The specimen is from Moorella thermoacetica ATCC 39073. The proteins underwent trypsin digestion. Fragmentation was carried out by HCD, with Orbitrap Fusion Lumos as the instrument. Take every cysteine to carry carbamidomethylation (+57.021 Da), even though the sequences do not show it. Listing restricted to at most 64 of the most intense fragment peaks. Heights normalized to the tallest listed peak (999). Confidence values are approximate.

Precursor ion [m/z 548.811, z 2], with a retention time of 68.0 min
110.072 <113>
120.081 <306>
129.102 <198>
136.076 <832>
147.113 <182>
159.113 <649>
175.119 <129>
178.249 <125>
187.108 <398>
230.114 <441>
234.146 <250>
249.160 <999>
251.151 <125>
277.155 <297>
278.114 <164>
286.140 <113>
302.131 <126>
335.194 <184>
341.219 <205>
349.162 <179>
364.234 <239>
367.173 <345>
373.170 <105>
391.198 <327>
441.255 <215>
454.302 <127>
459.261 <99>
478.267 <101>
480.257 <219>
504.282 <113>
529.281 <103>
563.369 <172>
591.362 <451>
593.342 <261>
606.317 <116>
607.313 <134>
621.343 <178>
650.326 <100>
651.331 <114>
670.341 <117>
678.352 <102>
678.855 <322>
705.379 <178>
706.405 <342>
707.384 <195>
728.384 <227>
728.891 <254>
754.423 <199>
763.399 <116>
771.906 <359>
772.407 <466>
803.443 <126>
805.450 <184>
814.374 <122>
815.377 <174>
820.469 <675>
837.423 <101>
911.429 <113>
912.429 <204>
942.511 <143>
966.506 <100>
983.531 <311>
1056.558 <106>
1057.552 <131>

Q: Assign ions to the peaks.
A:
y2 +PN 230.114
y3 +H 367.173
y4 +L 480.257
y5 +L 593.342
y7 +NL 820.469
y8 +Y 983.531
b2 +IY 277.155
b3 +N 391.198
b4 +L 504.282
y3-H2O 349.162
y7-NH3 803.443
y8-NH3 966.506
a2 249.160
int(NLL) 341.219
int(LLH) 364.234
int(NLLL) 454.302
imm(H) 110.072
imm(Y) 136.076

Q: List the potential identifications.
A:
1) IYNLLLHPN: 0.99

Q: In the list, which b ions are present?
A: b2, b3 and b4.